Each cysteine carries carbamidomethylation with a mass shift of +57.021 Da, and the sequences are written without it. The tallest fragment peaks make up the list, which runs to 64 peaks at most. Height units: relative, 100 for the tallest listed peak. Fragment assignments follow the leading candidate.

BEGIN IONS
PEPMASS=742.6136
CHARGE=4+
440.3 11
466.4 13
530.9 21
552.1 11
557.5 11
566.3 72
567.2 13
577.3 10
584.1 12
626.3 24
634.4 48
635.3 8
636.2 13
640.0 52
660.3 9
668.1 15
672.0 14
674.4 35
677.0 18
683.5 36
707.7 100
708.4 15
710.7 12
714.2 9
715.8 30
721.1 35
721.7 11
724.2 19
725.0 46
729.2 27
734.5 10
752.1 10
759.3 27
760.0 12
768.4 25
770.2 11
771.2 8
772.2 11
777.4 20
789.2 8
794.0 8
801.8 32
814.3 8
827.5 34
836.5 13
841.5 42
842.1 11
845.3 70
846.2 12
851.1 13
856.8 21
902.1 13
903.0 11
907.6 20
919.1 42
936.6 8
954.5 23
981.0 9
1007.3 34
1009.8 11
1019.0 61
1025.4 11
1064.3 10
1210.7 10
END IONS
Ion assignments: 440.3 y4+, 770.2 y7+, 841.5 y8+, 1025.4 y10+, 1210.7 y13+, 634.4 y14++, 707.7 y15++, 801.8 y17++, 845.3 y18++, 919.1 y19++, 1019.0 y21++, 584.1 b5+, 721.1 b6+, 466.4 b8++, 530.9 b9++, 640.0 b11++, 683.5 b12++, 777.4 b14++, 851.1 b15++, 1007.3 b20++, 1064.3 b21++, 566.3 b10++ or b5-H2O+, 954.5 y9+ or y20++
Putative IDs:
* DFHALHPIEAFSTSFGGGAALACVAGHAR - 99%
Calculated mass: 2966.4246 Da
Mass error: +0.2 ppm
Order taken from the database: D1-L5, P7-I8, T13-S14, G17-A19, C23-A25, G26-R29

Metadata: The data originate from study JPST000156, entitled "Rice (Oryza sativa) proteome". organism=Oryza sativa. Enzyme: trypsin. Which instrument? LTQ Orbitrap. Fragment masses are of low resolution, good to about 0.5 m/z.